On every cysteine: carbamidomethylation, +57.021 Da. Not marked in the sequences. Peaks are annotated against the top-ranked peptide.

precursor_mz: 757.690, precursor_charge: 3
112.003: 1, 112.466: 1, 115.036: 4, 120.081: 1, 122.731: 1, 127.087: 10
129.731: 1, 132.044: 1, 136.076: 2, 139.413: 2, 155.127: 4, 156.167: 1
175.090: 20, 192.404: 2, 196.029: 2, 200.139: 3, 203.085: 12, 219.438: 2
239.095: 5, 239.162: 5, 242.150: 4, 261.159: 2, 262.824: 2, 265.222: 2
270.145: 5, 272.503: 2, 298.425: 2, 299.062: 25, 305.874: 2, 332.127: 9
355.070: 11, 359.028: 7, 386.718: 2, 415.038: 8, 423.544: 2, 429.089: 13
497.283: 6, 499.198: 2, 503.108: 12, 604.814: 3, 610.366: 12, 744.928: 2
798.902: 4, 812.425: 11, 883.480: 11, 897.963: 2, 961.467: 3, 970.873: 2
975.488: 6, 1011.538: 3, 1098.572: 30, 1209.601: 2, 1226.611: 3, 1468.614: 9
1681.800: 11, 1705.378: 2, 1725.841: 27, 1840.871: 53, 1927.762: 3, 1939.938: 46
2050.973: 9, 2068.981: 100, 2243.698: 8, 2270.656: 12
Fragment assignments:
136.076 → imm(Y)
155.127 → y1
175.090 → a2
203.085 → b2
332.127 → b3
497.283 → y5
610.366 → y6
798.902 → y14^2+
812.425 → y8
961.467 → y17-18^2+
975.488 → y9
1725.841 → y15
1840.871 → y16
1939.938 → y17
2050.973 → y18-18
2068.981 → y18
Possible sequences:
* AMEVDER[Label:13C(6)15N(4)]PTEQYSDIGGLDK[Label:13C(6)15N(2)] 0.99
Modified residues: a heavy SILAC label on R7 and a heavy SILAC label on K20
Monoisotopic mass: 2270.0492 Da
Backbone bonds with an ion: 10 of 19
Source protein: 26S proteasome regulatory subunit 6A (PSMC3, P17980)
Protein positions: 174-193
Species: Homo sapiens
Order taken from the database: A1-M2, R7-Q11, S13-D14, G16-D19

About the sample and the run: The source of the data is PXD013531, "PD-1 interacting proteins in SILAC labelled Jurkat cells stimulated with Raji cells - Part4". Organism of origin: Homo sapiens. The digest was prepared with trypsin. The instrument in this experiment was Orbitrap Fusion Lumos. Note that fragments of known charge are reported as if singly charged.